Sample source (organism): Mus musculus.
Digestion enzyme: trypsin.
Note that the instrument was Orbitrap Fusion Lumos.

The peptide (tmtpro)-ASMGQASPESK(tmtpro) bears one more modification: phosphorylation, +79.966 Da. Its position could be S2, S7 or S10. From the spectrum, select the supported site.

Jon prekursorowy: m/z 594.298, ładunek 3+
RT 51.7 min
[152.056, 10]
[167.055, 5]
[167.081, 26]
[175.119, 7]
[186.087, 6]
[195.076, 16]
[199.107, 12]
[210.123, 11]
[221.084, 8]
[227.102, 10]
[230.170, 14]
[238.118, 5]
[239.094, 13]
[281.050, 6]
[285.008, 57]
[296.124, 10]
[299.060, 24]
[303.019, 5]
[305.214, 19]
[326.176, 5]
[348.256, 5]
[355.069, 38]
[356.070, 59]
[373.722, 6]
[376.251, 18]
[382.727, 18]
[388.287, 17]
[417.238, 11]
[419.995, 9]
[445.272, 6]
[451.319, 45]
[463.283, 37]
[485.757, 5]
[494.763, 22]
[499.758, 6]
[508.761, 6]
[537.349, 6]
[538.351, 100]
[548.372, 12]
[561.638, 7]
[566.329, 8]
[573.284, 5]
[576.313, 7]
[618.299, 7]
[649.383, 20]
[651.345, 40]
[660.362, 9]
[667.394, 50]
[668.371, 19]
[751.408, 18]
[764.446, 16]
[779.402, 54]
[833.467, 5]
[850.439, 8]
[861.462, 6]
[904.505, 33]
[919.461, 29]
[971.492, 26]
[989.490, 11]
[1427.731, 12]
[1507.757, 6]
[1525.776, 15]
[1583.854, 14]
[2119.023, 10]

The peptide is (tmtpro)-ASMGQAS(ph)PESK(tmtpro), with the modification on S7. y4++ at 382.727, y2 at 538.351 and y3 at 667.394: consistent with S7, not with S10. The ions b2 at 463.283, b4 at 651.345 and b5 at 779.402 fit S7 and not S2.

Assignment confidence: 0.99
Identified fragments: 186.087 [internal GQ], 199.107 [internal PE-CO], 227.102 [internal PE], 305.214 [whole tag], 348.256 [a1], 373.722 [y4-H2O++], 376.251 [b1], 382.727 [y4++], 417.238 [y5-H3PO4++], 445.272 [b2-H2O], 451.319 [y1], 463.283 [b2], 538.351 [y2], 561.638 [parent-H3PO4+++], 566.329 [a3], 576.313 [b3-H2O], 649.383 [y3-H2O], 651.345 [b4], 667.394 [y3], 751.408 [a5], 764.446 [y4], 779.402 [b5], 833.467 [y5-H3PO4], 850.439 [b6], 904.505 [y6-H3PO4], 919.461 [b7-H3PO4]